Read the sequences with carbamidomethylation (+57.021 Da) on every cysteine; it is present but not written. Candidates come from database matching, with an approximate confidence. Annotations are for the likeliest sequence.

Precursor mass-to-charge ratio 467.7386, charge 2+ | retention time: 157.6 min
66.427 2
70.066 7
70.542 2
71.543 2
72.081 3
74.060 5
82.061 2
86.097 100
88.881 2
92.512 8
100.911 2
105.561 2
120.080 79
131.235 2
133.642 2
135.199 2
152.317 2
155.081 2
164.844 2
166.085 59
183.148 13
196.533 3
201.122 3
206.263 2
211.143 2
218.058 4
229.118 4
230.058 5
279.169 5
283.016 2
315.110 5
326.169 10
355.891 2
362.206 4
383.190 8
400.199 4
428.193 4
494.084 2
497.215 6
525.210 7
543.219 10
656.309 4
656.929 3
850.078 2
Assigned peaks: y1 (166.085), y2 (279.169), b2 (218.058), b3 (315.110), b4 (428.193), b5 (543.219), b6 (656.309), b5-H2O (525.210), a4 (400.199), int GP (155.081), int PI-CO (183.148), int ID-CO (201.122), int PI (211.143), int ID (229.118), int PID (326.169), int GPID (383.190), immonium P (70.066), immonium L/I (86.097), immonium F (120.080)
Best candidate: CGPIDLLF
Est. probability: 0.99
PTMs: only the fixed ones | Molecular formula: C43H67N9O12S | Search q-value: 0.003 | Protein match: Collagen alpha-1(VI) chain (COL6A1, P12109) | Organism: Homo sapiens | Measured neutral mass: 933.463 Da | Order not fixed by the main ion series: C1-G2

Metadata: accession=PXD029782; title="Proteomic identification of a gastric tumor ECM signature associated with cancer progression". The analysed material came from Homo sapiens. The study characterizes the extracellular matrix proteome of human gastric mucosa to find ECM remodeling linked to gastric cancer. Tissue from nine gastric adenocarcinoma patients (tumor, normal mucosa about 1 cm away and normal mucosa about 5 cm away) was decellularized and analysed by label-free quantitative proteomics. Sample details: material: normal distant gastric mucosa ECM (decellularized); clinical group: gastric adenocarcinoma patient. Protein cleavage by trypsin. Setup: Q Exactive, HCD.